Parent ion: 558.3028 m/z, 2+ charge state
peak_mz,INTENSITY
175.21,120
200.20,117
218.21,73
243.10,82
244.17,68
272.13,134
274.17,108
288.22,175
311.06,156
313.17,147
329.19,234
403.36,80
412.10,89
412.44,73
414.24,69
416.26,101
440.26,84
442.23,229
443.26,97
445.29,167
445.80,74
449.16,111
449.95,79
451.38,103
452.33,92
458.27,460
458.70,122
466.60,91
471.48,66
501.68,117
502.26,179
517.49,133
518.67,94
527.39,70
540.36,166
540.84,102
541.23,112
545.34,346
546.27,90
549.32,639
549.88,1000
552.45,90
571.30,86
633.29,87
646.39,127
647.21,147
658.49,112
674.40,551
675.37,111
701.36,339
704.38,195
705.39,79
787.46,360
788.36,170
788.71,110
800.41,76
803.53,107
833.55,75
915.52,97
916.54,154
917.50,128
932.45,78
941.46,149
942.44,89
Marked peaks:
175.21	y1+
288.22	y2+
416.26	y3+
545.34	y4+
674.40	y5+
787.46	y6+
915.52	y7+
458.27	y7++
329.19	b3+
442.23	b4+
571.30	b5+
941.46	b8+
527.39	y4-H2O+
414.24	a4+
800.41	a7+
549.32	parent-H2O++
546.27	y4+ M+1
675.37	y5+ M+1
788.36	y6+ M+1
942.44	b8+ M+1
Candidate peptides: {"ISQLEEQLR": "secure"}
Error: -6.4 ppm; Cleavages seen: 7 of 8; Source protein: NadR/Ttd14 AAA domain-containing protein (AB1Y20_004641, A0AB34IZD2); Protein positions: 41-49; Observed mass: 1114.591 Da; Order not shown by the fragments: I1-S2

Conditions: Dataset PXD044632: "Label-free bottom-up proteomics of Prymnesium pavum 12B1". Species: Prymnesium parvum. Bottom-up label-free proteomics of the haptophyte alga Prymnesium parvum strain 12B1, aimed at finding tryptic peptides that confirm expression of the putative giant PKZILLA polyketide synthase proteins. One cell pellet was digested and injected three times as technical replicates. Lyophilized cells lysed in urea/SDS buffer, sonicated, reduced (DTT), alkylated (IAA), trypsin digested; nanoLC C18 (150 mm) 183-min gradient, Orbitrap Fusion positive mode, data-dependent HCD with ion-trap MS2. Conditions of this sample: strain: 12B1; material: lyophilized cell pellet; extract: tryptic peptides (urea/SDS lysate). Protein digestion was performed with trypsin. MS/MS on Orbitrap Fusion, fragmentation by CID. Fragment masses are of low resolution, good to about 0.5 m/z.